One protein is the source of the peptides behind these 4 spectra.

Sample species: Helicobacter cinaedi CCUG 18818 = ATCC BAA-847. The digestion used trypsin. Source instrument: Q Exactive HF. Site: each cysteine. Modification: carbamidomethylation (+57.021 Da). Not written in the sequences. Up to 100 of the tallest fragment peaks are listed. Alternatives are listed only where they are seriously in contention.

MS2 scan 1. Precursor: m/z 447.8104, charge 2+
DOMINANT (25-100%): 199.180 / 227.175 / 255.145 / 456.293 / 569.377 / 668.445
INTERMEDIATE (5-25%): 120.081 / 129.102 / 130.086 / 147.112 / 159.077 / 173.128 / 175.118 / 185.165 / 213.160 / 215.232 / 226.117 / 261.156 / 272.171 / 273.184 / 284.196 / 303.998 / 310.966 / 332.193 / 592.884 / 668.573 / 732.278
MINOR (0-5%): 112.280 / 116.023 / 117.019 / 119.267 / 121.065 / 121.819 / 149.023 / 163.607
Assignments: y1 (175.12), int. IV-CO (185.17), a2 (199.18), int. IV (213.16), b2 (227.18), y2-NH3 (255.15), y2 (272.17), int. VIA (284.20), y4 (456.29), y5 (569.38), y6 (668.45)
Peptide call: LIVIALPR - firm

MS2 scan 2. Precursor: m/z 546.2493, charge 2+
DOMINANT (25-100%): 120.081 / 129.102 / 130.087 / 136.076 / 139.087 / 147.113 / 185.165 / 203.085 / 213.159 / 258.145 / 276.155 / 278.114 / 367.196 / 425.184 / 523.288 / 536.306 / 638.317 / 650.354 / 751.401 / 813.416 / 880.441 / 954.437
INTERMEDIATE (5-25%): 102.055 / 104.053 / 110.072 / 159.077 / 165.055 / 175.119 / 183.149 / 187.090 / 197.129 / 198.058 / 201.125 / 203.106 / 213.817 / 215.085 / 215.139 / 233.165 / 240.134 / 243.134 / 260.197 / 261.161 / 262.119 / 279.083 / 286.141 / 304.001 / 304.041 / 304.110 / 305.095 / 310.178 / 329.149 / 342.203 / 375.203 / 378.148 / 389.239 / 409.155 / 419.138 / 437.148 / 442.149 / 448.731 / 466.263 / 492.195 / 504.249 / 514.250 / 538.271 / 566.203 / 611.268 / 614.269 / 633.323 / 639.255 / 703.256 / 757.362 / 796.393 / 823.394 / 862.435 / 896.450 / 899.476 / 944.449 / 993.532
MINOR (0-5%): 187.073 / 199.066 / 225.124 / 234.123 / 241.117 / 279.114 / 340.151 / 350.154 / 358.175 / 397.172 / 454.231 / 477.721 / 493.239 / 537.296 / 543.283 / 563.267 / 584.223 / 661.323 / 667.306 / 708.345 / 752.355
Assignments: Imm-E (102.06), Imm-M (104.05), Imm-F (120.08), y1-H2O (129.10), y1-NH3 (130.09), Imm-Y (136.08), y1 (147.11), b2-CH4SO (215.09), y2-H2O (258.15), y2 (276.16), b2 (279.08), int. NFL (375.20), b3-CH4SO (378.15), y3 (389.24), int. MYN (409.16), int. YNF (425.18), b3 (442.15), b4-CH4SO (492.20), int. NFLE (504.25), precursor-CH4SO++ (514.25), y4 (536.31), y5-NH3 (633.32), b5-CH4SO (639.26), y5 (650.35), b5 (703.26), y6-NH3 (796.39), y6 (813.42), y7 (944.45)
Peptide call: M(ox)MYNFLEK - good; else MM(ox)YNFLEK - speculative

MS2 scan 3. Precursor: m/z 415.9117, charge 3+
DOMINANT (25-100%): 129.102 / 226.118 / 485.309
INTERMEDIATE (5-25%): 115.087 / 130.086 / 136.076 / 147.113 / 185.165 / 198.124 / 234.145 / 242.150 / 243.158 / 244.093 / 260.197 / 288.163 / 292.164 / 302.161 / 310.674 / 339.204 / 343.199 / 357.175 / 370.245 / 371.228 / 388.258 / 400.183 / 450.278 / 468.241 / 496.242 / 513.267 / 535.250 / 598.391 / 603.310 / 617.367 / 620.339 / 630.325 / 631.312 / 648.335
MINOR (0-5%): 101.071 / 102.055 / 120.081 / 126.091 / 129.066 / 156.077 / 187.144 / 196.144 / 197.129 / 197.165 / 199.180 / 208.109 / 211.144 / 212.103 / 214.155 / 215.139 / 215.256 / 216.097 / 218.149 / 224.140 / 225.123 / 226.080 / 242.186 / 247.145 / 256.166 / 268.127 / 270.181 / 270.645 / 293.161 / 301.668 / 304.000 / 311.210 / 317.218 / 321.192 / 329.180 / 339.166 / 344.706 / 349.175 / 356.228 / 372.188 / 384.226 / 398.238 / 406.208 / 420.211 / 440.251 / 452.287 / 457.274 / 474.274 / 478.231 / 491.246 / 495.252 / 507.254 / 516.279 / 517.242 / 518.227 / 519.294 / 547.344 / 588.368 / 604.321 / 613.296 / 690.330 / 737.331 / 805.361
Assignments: Imm-Q (101.07), Imm-E (102.06), y1-H2O (129.10), y1-NH3 (130.09), Imm-Y (136.08), y1 (147.11), y2-H2O (242.19), y4++ (243.16), y2 (260.20), b4++ (268.13), b2 (292.16), int. NEI-H2O (339.17), int. IPQ (339.20), int. NEI (357.18), y3-H2O (370.25), y3-NH3 (371.23), int. KNE (372.19), y3 (388.26), b3 (406.21), int. IIPQ (452.29), y4 (485.31), a4 (507.25), b4-H2O (517.24), b4-NH3 (518.23), b4 (535.25), y5 (598.39), a5 (620.34), b5-H2O (630.33), b5-NH3 (631.31), b5 (648.34)
Peptide call: YKNEIIPQLK - firm

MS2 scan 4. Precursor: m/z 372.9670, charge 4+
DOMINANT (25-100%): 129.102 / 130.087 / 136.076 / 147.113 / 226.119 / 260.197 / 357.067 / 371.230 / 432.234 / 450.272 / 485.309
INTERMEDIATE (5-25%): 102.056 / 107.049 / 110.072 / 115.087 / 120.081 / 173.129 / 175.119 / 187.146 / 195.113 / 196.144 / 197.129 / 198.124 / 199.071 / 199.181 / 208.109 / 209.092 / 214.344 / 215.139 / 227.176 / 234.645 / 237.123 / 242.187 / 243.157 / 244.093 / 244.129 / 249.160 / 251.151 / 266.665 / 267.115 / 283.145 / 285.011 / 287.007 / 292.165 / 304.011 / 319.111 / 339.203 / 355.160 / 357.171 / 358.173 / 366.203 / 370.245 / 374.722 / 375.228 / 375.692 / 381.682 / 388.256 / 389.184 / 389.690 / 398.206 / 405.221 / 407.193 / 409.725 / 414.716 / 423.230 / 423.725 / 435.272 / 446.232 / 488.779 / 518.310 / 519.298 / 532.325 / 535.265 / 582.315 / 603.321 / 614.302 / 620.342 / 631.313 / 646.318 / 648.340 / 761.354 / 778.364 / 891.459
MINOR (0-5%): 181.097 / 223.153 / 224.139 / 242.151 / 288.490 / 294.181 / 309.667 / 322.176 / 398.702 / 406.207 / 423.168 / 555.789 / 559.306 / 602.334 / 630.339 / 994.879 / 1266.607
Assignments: Imm-E (102.06), y1-H2O (129.10), y1-NH3 (130.09), Imm-Y (136.08), y1 (147.11), b2-H2O (226.12), y4-NH3++ (234.65), y2-H2O (242.19), y4++ (243.16), b2 (244.13), y2 (260.20), int. IPQ (339.20), y3-H2O (370.25), y3-NH3 (371.23), y3 (388.26), b3-H2O (389.18), b6++ (389.69), int. YKN (406.21), b3 (407.19), b7++ (446.23), y4 (485.31), b6-NH3 (761.35), b7 (891.46)
Peptide call: DKYKNEIIPQLK - firm

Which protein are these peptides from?
Large ribosomal subunit protein uL5 (rplE, A0AAI8QGK5).

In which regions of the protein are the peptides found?
DKYKNEIIPQLK (6-17), YKNEIIPQLK (8-17), MMYNFLEK (95-102), LIVIALPR (103-110).

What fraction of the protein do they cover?
Coverage by residue: 28 of 181 (15%).